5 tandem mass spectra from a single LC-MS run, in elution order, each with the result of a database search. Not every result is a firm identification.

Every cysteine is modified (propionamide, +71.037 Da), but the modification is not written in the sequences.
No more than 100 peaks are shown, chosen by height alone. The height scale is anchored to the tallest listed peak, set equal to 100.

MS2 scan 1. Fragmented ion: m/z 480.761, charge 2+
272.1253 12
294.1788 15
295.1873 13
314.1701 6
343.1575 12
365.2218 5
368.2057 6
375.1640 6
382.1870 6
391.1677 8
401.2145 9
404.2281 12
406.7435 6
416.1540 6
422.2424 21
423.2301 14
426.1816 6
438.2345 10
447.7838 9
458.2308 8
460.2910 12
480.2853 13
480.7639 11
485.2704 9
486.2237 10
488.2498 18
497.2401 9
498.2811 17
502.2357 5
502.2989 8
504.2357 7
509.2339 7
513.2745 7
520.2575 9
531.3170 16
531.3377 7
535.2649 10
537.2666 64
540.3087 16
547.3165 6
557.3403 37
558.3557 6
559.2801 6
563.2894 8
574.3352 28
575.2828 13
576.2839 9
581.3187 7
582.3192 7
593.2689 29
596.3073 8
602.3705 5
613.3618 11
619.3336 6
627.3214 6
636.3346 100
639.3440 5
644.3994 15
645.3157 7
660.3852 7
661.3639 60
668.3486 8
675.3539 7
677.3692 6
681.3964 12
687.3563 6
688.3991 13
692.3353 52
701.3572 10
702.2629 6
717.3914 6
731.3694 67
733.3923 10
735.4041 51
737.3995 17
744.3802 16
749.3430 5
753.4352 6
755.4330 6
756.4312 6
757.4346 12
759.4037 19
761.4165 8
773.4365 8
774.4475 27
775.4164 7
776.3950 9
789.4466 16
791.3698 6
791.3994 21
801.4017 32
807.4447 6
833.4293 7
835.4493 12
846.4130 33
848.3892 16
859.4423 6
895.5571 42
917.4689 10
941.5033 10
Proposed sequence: ADLSGITGAR
Confidence in the match: probable, 90%
Modified residues: none | Intensity explained: 10% | Species: Homo sapiens
Interpreted peaks: [(404.2281, "y4"), (480.7639, "precursor^2"), (574.3352, "y6"), (661.3639, "y7"), (757.4346, "y8-NH3"), (774.4475, "y8")]

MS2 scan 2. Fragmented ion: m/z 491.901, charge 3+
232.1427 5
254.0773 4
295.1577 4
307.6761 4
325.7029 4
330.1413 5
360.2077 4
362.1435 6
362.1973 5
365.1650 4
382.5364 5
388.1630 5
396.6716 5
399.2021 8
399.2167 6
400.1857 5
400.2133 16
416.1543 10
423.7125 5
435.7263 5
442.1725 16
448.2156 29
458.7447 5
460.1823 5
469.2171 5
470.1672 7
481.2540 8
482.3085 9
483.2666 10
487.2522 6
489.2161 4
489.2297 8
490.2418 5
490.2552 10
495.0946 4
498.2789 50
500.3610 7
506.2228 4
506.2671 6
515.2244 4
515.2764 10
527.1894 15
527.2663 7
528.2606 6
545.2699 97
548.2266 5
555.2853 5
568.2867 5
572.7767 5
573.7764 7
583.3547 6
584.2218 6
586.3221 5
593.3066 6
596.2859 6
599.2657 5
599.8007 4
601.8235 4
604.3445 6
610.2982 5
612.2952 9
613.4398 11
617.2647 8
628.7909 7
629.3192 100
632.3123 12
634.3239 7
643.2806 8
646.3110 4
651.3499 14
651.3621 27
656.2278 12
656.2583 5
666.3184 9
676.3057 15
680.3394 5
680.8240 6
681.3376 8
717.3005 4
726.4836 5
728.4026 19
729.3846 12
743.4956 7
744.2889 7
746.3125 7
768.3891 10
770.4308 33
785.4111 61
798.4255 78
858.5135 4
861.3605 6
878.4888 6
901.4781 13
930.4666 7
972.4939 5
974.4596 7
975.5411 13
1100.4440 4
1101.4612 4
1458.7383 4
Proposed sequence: not identified

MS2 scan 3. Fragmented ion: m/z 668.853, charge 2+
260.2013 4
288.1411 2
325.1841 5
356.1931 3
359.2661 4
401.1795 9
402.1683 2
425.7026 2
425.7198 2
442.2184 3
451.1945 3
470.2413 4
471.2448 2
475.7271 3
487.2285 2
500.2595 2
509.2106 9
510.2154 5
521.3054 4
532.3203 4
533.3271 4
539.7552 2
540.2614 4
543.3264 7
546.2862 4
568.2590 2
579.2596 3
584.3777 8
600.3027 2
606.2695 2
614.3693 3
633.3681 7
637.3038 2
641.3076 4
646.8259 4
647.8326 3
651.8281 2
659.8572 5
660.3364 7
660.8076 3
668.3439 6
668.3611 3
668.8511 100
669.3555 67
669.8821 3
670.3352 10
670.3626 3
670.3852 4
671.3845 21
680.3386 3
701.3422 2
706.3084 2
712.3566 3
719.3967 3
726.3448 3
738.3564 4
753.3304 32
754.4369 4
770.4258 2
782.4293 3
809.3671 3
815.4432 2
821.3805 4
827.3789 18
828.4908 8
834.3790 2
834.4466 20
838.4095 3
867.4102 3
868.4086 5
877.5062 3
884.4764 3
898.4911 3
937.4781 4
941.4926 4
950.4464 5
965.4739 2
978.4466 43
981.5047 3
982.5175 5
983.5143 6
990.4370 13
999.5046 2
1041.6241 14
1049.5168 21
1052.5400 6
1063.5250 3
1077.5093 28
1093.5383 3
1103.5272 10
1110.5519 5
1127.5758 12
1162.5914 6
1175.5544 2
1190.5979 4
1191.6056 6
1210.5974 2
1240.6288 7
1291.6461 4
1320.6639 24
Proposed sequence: INQFYGAPTAVR
Confidence in the match: probable, 90%
Modified residues: none | Intensity explained: 33% | Species: Homo sapiens
Interpreted peaks: [(356.1931, "b3"), (543.3264, "y5"), (546.2862, "y10-H2O^2"), (614.3693, "y6"), (659.8572, "precursor-H2O^2"), (660.3364, "precursor-NH3^2"), (668.8511, "precursor^2"), (669.3555, "precursor^2 isotope"), (671.3845, "y7"), (834.4466, "y8"), (981.5047, "y9"), (1063.5250, "b10"), (1162.5914, "b11")]

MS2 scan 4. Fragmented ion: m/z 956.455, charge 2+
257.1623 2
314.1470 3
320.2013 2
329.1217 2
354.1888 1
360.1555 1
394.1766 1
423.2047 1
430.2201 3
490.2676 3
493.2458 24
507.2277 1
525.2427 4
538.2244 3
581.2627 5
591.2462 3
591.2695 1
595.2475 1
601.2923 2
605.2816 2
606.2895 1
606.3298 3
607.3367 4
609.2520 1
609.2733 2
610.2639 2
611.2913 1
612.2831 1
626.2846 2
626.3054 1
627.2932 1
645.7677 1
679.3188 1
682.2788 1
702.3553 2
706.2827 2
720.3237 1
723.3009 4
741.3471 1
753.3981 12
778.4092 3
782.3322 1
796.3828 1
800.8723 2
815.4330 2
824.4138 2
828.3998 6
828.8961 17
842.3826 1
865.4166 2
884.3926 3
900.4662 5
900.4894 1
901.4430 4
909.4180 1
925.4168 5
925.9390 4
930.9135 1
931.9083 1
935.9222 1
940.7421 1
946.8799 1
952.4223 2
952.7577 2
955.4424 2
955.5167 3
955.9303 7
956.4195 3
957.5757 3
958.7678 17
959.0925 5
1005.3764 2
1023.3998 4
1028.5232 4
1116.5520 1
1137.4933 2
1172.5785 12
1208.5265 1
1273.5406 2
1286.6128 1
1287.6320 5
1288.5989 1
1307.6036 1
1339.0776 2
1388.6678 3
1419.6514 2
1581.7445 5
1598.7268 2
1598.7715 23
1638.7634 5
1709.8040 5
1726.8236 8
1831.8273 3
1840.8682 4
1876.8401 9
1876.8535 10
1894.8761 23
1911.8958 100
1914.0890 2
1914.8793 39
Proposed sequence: no reliable match

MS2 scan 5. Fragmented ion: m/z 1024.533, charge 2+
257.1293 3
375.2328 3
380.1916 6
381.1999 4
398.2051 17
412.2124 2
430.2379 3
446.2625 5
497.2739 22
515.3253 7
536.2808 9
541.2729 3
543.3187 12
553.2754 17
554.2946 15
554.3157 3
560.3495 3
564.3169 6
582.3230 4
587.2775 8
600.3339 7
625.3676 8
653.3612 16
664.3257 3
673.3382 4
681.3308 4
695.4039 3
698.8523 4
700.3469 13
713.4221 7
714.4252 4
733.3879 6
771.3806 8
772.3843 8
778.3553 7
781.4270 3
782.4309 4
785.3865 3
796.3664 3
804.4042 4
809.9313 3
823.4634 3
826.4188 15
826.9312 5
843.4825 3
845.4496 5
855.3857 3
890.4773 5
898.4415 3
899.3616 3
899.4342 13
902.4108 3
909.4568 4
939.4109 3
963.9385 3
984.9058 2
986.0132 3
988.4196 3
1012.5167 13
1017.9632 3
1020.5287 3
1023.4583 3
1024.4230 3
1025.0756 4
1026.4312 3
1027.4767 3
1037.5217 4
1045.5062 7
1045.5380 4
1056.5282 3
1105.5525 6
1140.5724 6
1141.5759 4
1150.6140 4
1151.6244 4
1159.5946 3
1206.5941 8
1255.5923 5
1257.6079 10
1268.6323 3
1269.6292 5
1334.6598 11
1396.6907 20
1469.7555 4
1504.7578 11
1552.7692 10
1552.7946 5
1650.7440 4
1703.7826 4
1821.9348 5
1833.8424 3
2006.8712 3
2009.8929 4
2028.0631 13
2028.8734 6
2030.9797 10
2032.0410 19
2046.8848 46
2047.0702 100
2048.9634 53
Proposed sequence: unidentified

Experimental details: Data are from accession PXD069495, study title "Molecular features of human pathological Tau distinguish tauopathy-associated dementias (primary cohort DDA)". The analysed material came from Homo sapiens. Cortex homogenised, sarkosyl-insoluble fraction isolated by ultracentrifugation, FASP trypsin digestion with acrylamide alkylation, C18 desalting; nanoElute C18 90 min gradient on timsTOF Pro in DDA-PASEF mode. Enzymatic digestion was performed using trypsin. Measurements were performed with timsTOF Pro as the instrument.